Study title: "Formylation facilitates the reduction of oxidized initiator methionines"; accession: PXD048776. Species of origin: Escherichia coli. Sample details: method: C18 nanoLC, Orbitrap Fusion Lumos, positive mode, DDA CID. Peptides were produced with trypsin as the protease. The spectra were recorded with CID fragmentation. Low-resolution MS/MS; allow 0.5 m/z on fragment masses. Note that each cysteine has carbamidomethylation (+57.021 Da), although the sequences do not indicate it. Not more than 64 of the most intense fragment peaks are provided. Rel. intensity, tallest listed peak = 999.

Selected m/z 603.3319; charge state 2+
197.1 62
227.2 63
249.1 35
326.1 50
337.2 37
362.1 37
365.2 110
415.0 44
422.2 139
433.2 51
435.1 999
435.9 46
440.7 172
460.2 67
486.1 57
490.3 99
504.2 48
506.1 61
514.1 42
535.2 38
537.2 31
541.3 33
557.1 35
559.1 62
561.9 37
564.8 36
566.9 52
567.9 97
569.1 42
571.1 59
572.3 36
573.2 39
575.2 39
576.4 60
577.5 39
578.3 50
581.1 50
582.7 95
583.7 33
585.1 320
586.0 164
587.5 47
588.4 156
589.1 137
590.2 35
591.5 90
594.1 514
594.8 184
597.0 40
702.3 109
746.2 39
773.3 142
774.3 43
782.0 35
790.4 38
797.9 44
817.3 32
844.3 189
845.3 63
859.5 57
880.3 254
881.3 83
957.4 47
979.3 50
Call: M(+15.99)TLAALEATLR
Estimated confidence: firm
PTMs: oxidation on M1
Molecular formula: C51H92N14O17S
Precursor mass error: +0.6 ppm
Explained intensity: 26%
Bond coverage: 6 of 10
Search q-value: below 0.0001
Protein match: L-seryl-tRNA(Sec) selenium transferase (selA, P0A822)
Precursor neutral mass: 1204.649 Da
Order not fixed by the main ion series: M1-T2, L6-E7, T9-R11
Peak annotations:
  249.1 b2
  362.1 b3
  415.0 b4-H2O
  433.2 b4
  460.2 y4
  486.1 b5-H2O
  504.2 b5
  571.1 y5-H2O
  594.1 p-H2O++
  702.3 y6
  746.2 b7
  773.3 y7
  774.3 y7 M+1
  817.3 b8
  844.3 y8
  845.3 y8 M+1
  957.4 y9